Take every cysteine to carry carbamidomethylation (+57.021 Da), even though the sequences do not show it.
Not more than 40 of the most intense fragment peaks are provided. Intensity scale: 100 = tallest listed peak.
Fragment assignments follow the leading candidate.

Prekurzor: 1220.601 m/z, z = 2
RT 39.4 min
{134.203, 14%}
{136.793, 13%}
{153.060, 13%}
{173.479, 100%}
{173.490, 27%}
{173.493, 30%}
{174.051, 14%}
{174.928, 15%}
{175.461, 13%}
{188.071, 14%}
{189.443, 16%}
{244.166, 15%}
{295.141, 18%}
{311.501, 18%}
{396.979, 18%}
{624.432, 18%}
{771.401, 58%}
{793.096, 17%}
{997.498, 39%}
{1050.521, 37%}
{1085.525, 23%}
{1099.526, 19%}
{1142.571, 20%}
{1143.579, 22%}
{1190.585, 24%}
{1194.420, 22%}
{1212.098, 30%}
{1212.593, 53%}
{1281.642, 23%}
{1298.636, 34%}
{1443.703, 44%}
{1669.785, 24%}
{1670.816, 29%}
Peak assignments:
- 244.166: y2
- 771.401: y7
- 997.498: y9
- 1142.571: b11
- 1143.579: b11 isotope
- 1212.098: precursor-NH3 2+
- 1212.593: precursor-NH3 2+ isotope
- 1298.636: y12
- 1443.703: b14
Candidate peptides:
1) TGENKGWSGPKPGFPEPTNNTPK | 0.60

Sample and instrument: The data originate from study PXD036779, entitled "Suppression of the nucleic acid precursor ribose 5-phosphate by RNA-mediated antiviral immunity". Sample species: Homo sapiens. The sample: strain: HEK293 (PKR suppressed); material: cells; time: 48 h after transfection; extract: GFP-Trap pull-down, tryptic digest. The peptides result from digestion with trypsin. Which instrument? Orbitrap Fusion.